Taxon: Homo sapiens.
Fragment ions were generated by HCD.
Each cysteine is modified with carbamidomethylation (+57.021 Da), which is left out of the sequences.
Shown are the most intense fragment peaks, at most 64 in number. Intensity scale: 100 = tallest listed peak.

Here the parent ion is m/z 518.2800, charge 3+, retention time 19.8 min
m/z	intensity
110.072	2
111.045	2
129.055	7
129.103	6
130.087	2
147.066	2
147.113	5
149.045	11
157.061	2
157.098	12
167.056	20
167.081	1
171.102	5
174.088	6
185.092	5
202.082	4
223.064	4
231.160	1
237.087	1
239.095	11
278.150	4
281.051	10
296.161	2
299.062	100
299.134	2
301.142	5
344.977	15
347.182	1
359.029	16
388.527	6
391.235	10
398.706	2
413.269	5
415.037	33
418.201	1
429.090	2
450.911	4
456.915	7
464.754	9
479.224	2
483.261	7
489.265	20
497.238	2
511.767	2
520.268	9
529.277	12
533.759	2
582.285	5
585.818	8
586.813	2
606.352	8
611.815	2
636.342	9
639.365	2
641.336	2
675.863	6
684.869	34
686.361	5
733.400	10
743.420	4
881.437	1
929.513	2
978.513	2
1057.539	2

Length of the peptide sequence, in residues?
Peptide length = 14 residues.

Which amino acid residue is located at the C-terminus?
K, that is, lysine.

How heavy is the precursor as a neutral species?
The m/z less the proton mass (1.00728), all multiplied by 3, is 1551.818 Da.

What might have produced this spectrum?
#1 SPPTLEGQHSKPFK 90%

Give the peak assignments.
147.113 = y1 | 391.235 = y3 | 743.420 = y6 | 464.754 = y8++ | 1057.539 = y9 | 529.277 = y9++ | 585.818 = y10++ | 636.342 = y11++ | 684.869 = y12++ | 456.915 = y12+++ | 733.400 = y13++ | 489.265 = y13+++ | 185.092 = b2 | 129.103 = y1-H2O | 130.087 = y1-NH3 | 520.268 = y9-H2O++ | 675.863 = y12-H2O++ | 167.081 = b2-H2O | 157.098 = a2 | 278.150 = internal-PPT-H2O | 296.161 = internal-PPT | 110.072 = H immonium